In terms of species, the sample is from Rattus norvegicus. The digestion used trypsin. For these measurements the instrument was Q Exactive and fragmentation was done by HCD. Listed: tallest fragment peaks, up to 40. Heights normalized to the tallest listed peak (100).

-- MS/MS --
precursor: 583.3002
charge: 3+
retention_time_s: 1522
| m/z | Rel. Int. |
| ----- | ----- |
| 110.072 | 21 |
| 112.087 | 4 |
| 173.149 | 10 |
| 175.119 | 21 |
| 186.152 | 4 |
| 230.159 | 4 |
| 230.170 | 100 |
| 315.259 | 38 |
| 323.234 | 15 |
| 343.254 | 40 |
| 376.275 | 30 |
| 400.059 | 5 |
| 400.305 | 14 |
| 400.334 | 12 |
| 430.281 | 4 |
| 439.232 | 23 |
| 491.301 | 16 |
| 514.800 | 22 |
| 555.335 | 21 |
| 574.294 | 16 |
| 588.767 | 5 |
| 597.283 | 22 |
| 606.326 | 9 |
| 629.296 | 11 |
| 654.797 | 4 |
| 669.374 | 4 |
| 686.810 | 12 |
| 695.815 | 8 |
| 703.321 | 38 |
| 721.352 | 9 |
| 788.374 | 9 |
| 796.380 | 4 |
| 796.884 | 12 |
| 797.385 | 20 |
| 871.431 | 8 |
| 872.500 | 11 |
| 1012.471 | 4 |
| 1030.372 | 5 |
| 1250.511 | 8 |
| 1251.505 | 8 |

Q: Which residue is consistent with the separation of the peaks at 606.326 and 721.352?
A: The spacing comes out at 115.026. That corresponds to aspartate (D), residue mass 115.027.

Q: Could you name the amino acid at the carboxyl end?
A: Lysine, symbol K.

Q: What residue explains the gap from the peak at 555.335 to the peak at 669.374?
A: Delta = 114.039; match: asparagine (N) (residue mass 114.043).

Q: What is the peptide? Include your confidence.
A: (tmt)-IPDNSDRDDDK(tmt)
ID confidence: 0.99

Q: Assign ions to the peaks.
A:
ion	m/z
y1	376.275
y2	491.301
y3	606.326
y4	721.352
y5++	439.232
y8++	597.283
y9++	654.797
y10++	703.321
b1	343.254
b3	555.335
b4	669.374
b6	871.431
b9++	629.296
b10++	686.810
y8-NH3++	588.767
a1	315.259
immonium R-NH3	112.087
intact tag	230.170

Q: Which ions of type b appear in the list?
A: b1, b3, b4, b6, b9 and b10.

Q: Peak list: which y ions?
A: y1, y2, y3, y4, y5, y8, y9 and y10.

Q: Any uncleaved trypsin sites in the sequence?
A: Cleavage was missed after R7, for a total of 1.